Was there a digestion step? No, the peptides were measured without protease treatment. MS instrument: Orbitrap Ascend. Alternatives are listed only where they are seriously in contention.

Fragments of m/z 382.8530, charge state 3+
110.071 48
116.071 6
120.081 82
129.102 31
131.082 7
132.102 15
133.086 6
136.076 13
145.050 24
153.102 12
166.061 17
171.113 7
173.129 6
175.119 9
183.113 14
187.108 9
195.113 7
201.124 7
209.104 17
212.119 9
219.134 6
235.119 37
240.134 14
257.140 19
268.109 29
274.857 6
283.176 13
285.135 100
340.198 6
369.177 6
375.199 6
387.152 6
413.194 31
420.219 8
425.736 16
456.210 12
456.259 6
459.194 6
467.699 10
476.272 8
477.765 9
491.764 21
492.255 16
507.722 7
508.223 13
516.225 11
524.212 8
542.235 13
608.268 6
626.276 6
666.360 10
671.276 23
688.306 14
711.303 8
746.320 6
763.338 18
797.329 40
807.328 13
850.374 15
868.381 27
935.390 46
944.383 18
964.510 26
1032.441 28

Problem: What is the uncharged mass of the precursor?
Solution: 1145.537 Da [(m/z − 1.00728) × 3].

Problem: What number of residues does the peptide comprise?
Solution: The peptide is 9 residues long.

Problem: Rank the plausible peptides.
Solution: FHQEEKESL
Conf.: high, 99%
Not ruled out: n/a

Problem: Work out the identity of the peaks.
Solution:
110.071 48 immonium H
116.071 6 n/a
120.081 82 immonium F
129.102 31 n/a
131.082 7 n/a
132.102 15 y1
133.086 6 n/a
136.076 13 n/a
145.050 24 n/a
153.102 12 n/a
166.061 17 n/a
171.113 7 n/a
173.129 6 n/a
175.119 9 n/a
183.113 14 n/a
187.108 9 n/a
195.113 7 n/a
201.124 7 y2-H2O
209.104 17 n/a
212.119 9 n/a
219.134 6 y2
235.119 37 n/a
240.134 14 n/a
257.140 19 a2
268.109 29 n/a
274.857 6 n/a
283.176 13 n/a
285.135 100 b2
340.198 6 n/a
369.177 6 n/a
375.199 6 n/a
387.152 6 int QEE
413.194 31 b3
420.219 8 n/a
425.736 16 n/a
456.210 12 n/a
456.259 6 n/a
459.194 6 n/a
467.699 10 n/a
476.272 8 y4
477.765 9 n/a
491.764 21 n/a
492.255 16 n/a
507.722 7 n/a
508.223 13 b8²⁺
516.225 11 n/a
524.212 8 int HQEE
542.235 13 b4
608.268 6 n/a
626.276 6 n/a
666.360 10 n/a
671.276 23 b5
688.306 14 n/a
711.303 8 n/a
746.320 6 n/a
763.338 18 n/a
797.329 40 n/a
807.328 13 n/a
850.374 15 n/a
868.381 27 n/a
935.390 46 n/a
944.383 18 n/a
964.510 26 n/a
1032.441 28 n/a